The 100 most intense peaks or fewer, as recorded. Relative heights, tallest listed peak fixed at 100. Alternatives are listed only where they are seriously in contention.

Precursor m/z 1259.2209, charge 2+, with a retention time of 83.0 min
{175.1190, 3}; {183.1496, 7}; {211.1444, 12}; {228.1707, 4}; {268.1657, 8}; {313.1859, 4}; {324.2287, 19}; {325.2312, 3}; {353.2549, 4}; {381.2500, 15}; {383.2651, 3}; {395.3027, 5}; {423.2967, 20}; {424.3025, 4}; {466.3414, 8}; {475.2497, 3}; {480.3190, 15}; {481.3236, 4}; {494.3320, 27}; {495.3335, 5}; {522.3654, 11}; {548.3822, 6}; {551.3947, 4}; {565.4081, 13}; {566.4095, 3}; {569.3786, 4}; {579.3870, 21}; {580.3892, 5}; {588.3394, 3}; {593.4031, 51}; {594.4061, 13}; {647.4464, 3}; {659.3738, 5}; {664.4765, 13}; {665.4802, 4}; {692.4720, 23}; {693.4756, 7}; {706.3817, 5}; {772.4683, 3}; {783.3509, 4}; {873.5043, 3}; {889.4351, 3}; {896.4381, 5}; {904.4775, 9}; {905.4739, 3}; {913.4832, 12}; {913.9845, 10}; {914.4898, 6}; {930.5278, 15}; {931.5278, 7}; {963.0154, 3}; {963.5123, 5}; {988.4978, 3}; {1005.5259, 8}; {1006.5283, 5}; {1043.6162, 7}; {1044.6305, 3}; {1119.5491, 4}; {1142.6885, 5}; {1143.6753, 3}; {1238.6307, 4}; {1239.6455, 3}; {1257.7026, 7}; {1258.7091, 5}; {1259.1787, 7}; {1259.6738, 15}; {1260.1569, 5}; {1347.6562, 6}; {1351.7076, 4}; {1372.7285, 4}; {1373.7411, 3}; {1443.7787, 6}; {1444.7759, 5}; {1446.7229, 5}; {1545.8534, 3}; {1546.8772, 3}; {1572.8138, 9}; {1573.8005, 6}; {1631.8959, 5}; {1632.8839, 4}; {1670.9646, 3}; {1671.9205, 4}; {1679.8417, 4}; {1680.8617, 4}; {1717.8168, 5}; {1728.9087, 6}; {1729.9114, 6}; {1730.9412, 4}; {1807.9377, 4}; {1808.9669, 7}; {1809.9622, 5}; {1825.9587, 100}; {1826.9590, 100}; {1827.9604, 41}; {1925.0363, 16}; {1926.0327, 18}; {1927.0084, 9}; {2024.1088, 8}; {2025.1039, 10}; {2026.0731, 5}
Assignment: GLPLLVVPGVEADDVIGTLALQAEK
How sure: highly likely, 90%
Theoretical neutral mass: 2516.4102 Da; Precursor mass error: +6.8 ppm; Cleavages seen: 17 of 24; Protein: DNA polymerase I (polA, A0A6L9JLA7); Residues: 103-127; Stretches of unproven order: G1-P3, G9-V10, Q22-K25
Matched peaks:
183.1496 internal-LP-CO
211.1444 internal-LP
268.1657 b3+
313.1859 internal-ALQ
324.2287 internal-LPL
325.2312 internal-LPL 13C
353.2549 a4+
381.2500 b4+
423.2967 internal-PLLV
424.3025 internal-PLLV 13C
466.3414 a5+
475.2497 y4+
494.3320 b5+
495.3335 b5+ 13C
522.3654 internal-PLLVV
565.4081 a6+
566.4095 a6+ 13C
588.3394 y5+
593.4031 b6+
594.4061 b6+ 13C
659.3738 y6+
664.4765 a7+
665.4802 a7+ 13C
692.4720 b7+
693.4756 b7+ 13C
772.4683 y7+
873.5043 y8+
904.4775 y18-H2O++
913.4832 y18++
913.9845 y18++ 13C
914.4898 y18++ 13C2
930.5278 y9+
931.5278 y9+ 13C
963.0154 y19++
963.5123 y19++ 13C
1043.6162 y10+
1044.6305 y10+ 13C
1142.6885 y11+
1143.6753 y11+ 13C
1372.7285 y13+
1373.7411 y13+ 13C
1443.7787 y14+
1444.7759 y14+ 13C
1572.8138 y15+
1573.8005 y15+ 13C
1728.9087 y17+
1729.9114 y17+ 13C
1730.9412 y17+ 13C2
1807.9377 y18-H2O+
1808.9669 y18-H2O+ 13C
1809.9622 y18-H2O+ 13C2
1825.9587 y18+
1826.9590 y18+ 13C
1827.9604 y18+ 13C2
1925.0363 y19+
1926.0327 y19+ 13C
1927.0084 y19+ 13C2
2024.1088 y20+
2025.1039 y20+ 13C

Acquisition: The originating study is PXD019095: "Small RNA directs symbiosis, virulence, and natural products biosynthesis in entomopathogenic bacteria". The specimen is from Photorhabdus laumondii. Proteolysis: trypsin. The experiment used Q Exactive as its mass spectrometer.